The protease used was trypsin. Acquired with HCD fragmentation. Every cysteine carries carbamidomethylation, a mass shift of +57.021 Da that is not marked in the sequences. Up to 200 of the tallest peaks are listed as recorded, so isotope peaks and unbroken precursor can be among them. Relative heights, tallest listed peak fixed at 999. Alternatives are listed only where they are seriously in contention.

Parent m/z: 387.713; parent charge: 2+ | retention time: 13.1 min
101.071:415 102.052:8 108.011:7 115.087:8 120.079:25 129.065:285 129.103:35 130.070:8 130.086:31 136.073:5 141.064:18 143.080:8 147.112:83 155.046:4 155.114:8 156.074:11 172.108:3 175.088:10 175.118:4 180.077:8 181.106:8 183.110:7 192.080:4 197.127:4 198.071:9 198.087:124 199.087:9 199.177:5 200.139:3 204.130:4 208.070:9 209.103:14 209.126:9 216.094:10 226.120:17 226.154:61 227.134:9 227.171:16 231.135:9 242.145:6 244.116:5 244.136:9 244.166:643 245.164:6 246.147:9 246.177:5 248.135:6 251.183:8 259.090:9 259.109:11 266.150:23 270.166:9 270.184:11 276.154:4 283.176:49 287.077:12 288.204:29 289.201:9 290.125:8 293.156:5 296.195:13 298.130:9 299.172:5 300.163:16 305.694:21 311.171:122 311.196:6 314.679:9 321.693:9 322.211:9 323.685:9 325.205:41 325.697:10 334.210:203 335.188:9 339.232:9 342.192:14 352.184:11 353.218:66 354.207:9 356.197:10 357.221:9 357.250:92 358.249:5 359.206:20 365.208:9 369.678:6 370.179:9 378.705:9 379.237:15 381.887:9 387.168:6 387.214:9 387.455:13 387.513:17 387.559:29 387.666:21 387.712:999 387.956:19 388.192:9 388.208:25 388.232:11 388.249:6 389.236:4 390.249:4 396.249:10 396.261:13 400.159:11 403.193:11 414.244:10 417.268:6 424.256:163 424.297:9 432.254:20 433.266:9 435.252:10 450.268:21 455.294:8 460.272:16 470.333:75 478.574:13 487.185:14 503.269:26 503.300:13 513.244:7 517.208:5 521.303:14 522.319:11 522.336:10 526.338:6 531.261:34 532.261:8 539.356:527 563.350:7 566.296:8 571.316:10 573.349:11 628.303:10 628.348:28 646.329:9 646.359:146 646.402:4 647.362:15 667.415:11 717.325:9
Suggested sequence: QPGFTPK (0.75)
Precursor neutral mass: 773.411 Da
Ions assigned: a1+ = 101.071 | imm F = 120.079 | y1-H2O+ = 129.103 | y1-NH3+ = 130.086 | y1+ = 147.112 | b2+ = 226.120 | y2-H2O+ = 226.154 | y2+ = 244.166 | y5-H2O++ = 266.150 | y6-H2O++ = 314.679 | y6++ = 323.685 | prec-H2O++ = 378.705 | prec++ = 387.712 | b5-H2O+ = 513.244 | b5+ = 531.261 | b5+ isotope = 532.261 | b6+ = 628.303 | y6-H2O+ = 628.348 | y6+ = 646.359 | y6+ isotope = 647.362